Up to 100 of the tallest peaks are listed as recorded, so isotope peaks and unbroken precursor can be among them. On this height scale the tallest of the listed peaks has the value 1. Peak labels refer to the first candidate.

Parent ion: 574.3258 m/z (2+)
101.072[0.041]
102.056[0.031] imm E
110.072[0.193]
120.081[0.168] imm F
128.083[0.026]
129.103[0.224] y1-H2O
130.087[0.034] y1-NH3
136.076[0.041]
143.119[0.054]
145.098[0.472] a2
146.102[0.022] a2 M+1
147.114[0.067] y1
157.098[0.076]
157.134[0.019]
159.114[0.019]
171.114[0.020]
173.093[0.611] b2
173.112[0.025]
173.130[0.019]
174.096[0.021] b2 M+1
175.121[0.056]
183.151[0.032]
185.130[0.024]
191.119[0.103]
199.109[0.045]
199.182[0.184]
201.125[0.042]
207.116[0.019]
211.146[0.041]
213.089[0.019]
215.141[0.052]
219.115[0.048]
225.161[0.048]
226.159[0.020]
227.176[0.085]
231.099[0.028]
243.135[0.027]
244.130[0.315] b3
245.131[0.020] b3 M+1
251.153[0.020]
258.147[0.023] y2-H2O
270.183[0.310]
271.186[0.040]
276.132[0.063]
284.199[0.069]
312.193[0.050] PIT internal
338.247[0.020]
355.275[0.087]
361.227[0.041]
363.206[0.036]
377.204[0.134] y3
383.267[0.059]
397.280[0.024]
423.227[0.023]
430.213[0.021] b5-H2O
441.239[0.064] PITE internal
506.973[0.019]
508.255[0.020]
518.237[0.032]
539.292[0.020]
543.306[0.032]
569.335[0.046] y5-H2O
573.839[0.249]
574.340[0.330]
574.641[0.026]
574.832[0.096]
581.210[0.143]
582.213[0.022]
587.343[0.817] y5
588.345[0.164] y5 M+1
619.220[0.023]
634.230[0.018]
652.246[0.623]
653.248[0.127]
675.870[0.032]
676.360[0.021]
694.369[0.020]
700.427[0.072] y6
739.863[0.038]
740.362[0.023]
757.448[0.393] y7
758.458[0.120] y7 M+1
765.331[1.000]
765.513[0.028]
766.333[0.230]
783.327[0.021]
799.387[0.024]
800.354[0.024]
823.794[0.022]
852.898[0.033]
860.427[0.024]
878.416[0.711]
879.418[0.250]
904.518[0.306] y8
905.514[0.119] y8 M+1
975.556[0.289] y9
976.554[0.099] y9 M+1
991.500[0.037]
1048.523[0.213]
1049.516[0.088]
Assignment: TAAFGIPITEK
Probability: 99%
Modified residues: none
Theoretical neutral mass: 1146.6285 Da
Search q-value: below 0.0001
Source protein: ATP-dependent RNA helicase CshA (DEACI_0370, A0A8S0Y3W4)
Residues the ladder does not order: T1-A2, P7-I8, T9-E10

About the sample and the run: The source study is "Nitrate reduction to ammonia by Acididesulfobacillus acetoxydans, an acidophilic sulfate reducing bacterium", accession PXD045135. This sample is of Acididesulfobacillus acetoxydans origin. Experimental condition: strain: DSM 29876; material: cells; medium: anoxic basal medium with glycerol and yeast extract; time: mid-exponential phase; treatment: sulfate as electron acceptor (20 mM sulfate). The digest was prepared with trypsin. Spectra were acquired by HCD fragmentation; the instrument was Orbitrap Exploris 480.